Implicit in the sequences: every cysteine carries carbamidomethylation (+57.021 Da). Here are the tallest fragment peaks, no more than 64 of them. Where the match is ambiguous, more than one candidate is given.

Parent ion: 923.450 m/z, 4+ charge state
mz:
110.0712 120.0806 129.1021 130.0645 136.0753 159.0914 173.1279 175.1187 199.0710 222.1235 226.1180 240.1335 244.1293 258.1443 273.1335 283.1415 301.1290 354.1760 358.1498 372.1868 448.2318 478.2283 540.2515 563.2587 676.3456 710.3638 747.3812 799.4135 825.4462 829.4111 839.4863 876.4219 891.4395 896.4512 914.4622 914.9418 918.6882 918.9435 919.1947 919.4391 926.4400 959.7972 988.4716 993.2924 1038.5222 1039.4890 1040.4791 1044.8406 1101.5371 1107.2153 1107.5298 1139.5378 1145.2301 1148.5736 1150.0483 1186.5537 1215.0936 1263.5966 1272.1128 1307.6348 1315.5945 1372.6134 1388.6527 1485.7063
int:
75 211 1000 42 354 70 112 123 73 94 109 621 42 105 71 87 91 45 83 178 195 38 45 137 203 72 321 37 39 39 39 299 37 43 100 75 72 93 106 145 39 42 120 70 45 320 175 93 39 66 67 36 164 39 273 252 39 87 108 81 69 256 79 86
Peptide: EKNWGLSVYADKPETTKEQLGEFYEALDCLR at M+1 (prob. 90%)
Modified residues: only the fixed ones | Calculated monoisotopic mass: 3688.7719 Da | Explained intensity: 65% | Protein match: Alpha-1-acid glycoprotein 1 (ORM1, P02763) | Position in protein: 137-167 | Neutral mass: 3689.771 Da (M+1 peak) | Order not fixed by the main ion series: E1-K2, G5-V8, Y9-A10, P13-Q19, C29-L30
Marked peaks:
imm. F: 120.0806
imm. Y: 136.0753
imm. W: 159.0914
y1: 175.1187
b2-H2O: 240.1335
internal DK: 244.1293
b2: 258.1443
internal NW-CO: 273.1335
internal NW: 301.1290
b3-H2O: 354.1760
internal NWG: 358.1498
b3: 372.1868
y3: 448.2318
internal YADK: 478.2283
b4-H2O: 540.2515
y4: 563.2587
y5: 676.3456
b6-H2O: 710.3638
y6: 747.3812
y7: 876.4219
b8-H2O: 896.4512
b8: 914.4622
p-H2O^4: 918.6882
p-NH3^4: 918.9435
p-NH3^4 iso1: 919.1947
p-NH3^4 iso2: 919.4391
y8: 1039.4890
y27^3: 1044.8406
b10: 1148.5736
y19^2: 1150.0483
y9: 1186.5537
b11: 1263.5966
y10: 1315.5945
y11: 1372.6134
y23^2: 1388.6527
y12: 1485.7063

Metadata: The sample was sourced from Homo sapiens. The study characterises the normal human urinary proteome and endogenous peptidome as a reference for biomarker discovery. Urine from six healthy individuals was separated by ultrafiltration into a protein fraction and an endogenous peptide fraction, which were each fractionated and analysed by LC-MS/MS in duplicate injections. Experimental condition: material: urine; clinical group: healthy; extract: protein fraction (ultrafiltration retentate, digested); fraction: fraction 7-9; method: LC-MS/MS, Q Exactive. Ion dissociation was performed by HCD.